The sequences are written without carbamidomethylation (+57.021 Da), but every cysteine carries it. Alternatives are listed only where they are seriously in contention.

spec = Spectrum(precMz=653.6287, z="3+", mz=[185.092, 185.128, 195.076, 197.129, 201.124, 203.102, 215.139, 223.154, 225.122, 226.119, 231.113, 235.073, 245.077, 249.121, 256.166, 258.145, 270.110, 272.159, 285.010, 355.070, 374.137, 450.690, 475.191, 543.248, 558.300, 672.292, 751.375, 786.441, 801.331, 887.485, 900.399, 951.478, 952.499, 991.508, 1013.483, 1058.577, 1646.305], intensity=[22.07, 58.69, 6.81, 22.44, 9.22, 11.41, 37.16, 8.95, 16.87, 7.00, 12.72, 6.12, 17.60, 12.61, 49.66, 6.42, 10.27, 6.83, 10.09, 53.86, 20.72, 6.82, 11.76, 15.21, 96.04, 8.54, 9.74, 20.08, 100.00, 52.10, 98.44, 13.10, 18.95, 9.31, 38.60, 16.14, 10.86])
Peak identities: y4 543.248, y5 672.292, y6 801.331, y7 900.399, y8 1013.483, b2-H2O 225.122, a2 215.139
Top candidate: ELNDM[Oxidation]QAQLVEECAHR
Confidence in the match: 0.90
Next best: nothing close
Modifications: oxidation on M5 | Theoretical neutral mass: 1957.8622 Da | Explained intensity: 34% | Bond coverage: 5 of 15 | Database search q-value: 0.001 | Source protein: Rho-associated protein kinase 1 (ROCK1, Q13464) | Position in protein: 1058-1073 | Taxon: Homo sapiens | Measured neutral mass: 1957.864 Da

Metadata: This one is from Homo sapiens. Sample details: strain: SupT1; material: Flag immunoprecipitate from cell lysate. Peptides were produced with trypsin as the protease. Instrument: Q Exactive. These are deconvoluted peaks, so an ion of higher charge, the precursor included, can appear at its 1+ m/z.